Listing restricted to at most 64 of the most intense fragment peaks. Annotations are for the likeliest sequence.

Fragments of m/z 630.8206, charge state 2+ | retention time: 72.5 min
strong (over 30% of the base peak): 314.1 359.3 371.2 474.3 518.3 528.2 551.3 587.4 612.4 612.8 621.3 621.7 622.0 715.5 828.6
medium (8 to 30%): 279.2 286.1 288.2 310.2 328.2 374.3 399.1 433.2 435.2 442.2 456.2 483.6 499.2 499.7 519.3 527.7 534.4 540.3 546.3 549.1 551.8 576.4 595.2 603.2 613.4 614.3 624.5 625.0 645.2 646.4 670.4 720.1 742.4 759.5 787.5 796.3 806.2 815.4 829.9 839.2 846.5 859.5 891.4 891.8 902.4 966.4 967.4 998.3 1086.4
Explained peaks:
  286.1 b3-H2O
  288.2 y2
  359.3 y3
  433.2 b4
  474.3 y4
  528.2 b5-H2O
  546.3 b5
  587.4 y5
  622.0 precursor-H2O(2+)
  715.5 y6
  787.5 b7
  828.6 y7
  902.4 b8
Likeliest peptide: TSDELQLDAIR (0.99)
Modifications: none
Elemental formula: C52H89N15O21
Error: -7.2 ppm
Bonds covered: 6 of 10
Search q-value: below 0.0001
Measured neutral mass: 1259.627 Da
Order not fixed by the main ion series: T1-E4, I10-R11

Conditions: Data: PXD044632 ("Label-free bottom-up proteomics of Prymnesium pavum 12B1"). Organism of origin: Prymnesium parvum. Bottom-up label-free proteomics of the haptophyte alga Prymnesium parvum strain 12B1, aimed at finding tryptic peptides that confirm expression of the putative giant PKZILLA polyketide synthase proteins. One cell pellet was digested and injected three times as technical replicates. Recorded for this sample: strain: 12B1; material: lyophilized cell pellet; extract: tryptic peptides (urea/SDS lysate). Digestion enzyme: trypsin. Instrument = Orbitrap Fusion; fragmentation = CID. MS2 resolution: low (0.5 m/z tolerance).